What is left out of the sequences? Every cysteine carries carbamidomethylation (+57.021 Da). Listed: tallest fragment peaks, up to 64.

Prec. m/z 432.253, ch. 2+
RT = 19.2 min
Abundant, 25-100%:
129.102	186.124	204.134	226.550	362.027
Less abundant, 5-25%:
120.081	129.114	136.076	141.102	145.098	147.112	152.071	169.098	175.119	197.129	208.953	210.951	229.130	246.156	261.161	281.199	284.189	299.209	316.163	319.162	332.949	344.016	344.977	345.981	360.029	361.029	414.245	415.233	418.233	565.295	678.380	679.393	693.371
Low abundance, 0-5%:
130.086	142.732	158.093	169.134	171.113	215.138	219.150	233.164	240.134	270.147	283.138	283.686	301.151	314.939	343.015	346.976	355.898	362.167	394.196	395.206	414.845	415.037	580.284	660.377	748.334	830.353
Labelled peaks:
129.102: y1-H2O
186.124: b2
204.134: y2
678.380: y6
319.162: y3
565.295: y5
169.098: b2-NH3
418.233: y4
281.199: b3-H2O
299.209: b3
120.081: Imm-F
147.112: y1
130.086: y1-NH3
660.377: b6
301.151: y3-H2O
Call: GKLFVDGK, probability 0.99
Molecular formula: C40H66N10O11 | Matched intensity: 42% | Bonds covered: 6 of 7 | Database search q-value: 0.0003 | Source protein: beta-glucosidase (FOMPIDRAFT_100966, S8DXL7) | Observed mass: 862.491 Da

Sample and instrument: Sample source (organism): Fomitopsis pinicola. The proteins had been digested by trypsin. Source instrument: Orbitrap Exploris 480.